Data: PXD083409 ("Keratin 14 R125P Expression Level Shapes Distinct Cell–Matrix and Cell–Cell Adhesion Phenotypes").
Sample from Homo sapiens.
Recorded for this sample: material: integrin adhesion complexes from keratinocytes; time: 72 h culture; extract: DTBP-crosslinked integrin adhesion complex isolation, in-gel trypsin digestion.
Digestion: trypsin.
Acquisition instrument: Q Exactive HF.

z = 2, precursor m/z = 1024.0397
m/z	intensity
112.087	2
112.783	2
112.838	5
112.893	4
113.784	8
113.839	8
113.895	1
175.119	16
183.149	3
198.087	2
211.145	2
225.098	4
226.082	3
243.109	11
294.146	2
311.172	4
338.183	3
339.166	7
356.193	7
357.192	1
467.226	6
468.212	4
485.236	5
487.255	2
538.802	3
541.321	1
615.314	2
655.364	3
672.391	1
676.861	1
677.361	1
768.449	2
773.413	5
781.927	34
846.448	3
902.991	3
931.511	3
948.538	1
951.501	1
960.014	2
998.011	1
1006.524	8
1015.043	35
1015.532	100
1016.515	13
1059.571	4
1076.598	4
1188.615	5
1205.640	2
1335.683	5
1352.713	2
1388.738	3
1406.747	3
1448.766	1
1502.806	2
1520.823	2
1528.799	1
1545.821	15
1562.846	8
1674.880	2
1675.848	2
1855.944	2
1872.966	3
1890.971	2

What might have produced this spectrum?
QNLEPLFEQYINNLRR
Chance of being right: 0.99

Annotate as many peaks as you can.
1015.53 parent-NH3++
1015.04 parent-H2O++
781.93 y12++
175.12 y1+
1545.82 y12-NH3+
243.11 b2+
1562.85 y12+
356.19 b3+
339.17 b3-NH3+
467.23 b4-H2O+
773.41 y12-NH3++
485.24 b4+
1335.68 y10-NH3+
1188.62 y9-NH3+
1076.60 y8+
225.10 b2-H2O+
1059.57 y8-NH3+
468.21 b4-NH3+
902.99 y14++
226.08 b2-NH3+
655.36 y5-NH3+
183.15 internal-PL-CO
338.18 b3-H2O+
931.51 y7-NH3+
846.45 y13++
538.80 y8++
1872.97 b15+
112.09 immonium R-NH3
211.15 internal-PL
768.45 y6-NH3+
1205.64 y9+
487.26 internal-EPLF
1352.71 y10+
960.01 y15++
615.31 internal-PLFEQ
1855.94 b15-NH3+
541.32 y4-NH3+
1448.77 y11-NH3+
948.54 y7+
951.50 y15-NH3++
677.36 b6-H2O+
672.39 y5+
676.86 y10++

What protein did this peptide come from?
Keratin, type II cytoskeletal 5 (KRT5, P13647), residues 213 to 228 (other genes whose proteins hold it: 3).

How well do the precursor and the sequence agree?
Against the calculated m/z of 1024.0396, the error is +0.1 ppm.

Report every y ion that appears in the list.
y1, y5, y7, y8, y9, y10, y12, y13, y14 and y15.

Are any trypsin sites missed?
1 left uncut: after R15.